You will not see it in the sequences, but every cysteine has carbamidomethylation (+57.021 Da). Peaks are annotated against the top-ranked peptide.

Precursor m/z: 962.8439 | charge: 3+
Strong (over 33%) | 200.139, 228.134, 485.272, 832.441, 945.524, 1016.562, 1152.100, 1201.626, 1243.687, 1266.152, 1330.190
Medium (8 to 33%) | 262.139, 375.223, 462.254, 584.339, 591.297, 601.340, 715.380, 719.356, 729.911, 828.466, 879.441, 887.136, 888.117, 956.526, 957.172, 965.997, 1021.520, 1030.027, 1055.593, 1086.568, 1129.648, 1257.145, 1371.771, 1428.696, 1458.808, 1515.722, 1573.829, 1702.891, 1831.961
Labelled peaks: y2 (262.139) | y3 (375.223) | y4 (462.254) | y5 (591.297) | y6 (719.356) | y7 (832.441) | y8 (945.524) | y9 (1016.562) | y10 (1129.648) | y11 (1243.687) | y12 (1371.771) | y13 (1458.808) | y13++ (729.911) | y14 (1573.829) | y15 (1702.891) | y17++ (965.997) | y18++ (1030.027) | y19++ (1086.568) | y20++ (1152.100) | y21++ (1201.626) | y22++ (1266.152) | y23++ (1330.190) | y23+++ (887.136) | b2 (228.134) | b4 (485.272) | b5 (584.339) | b6 (715.380) | b7 (828.466) | b8 (956.526) | b9 (1055.593) | b12 (1428.696) | b13 (1515.722) | b15++ (879.441) | y18-NH3++ (1021.520) | y22-H2O++ (1257.145) | a2 (200.139) | precursor-NH3+++ (957.172)
Putative peptide: NIKEVMIQVEEDSKNIALLQESLDK (firm, 99%)
Molecular formula: C124H212N32O44S; Calculated monoisotopic mass: 2885.5056 Da; Precursor error: +1.5 ppm; Matched intensity: 96%; Source protein: Paramyosin (100114679, A0A7M7H8N9)

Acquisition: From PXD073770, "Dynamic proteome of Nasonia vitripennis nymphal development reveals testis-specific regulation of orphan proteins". The sample originates from Nasonia vitripennis. Cleaved with trypsin. The instrument was Q Exactive HF.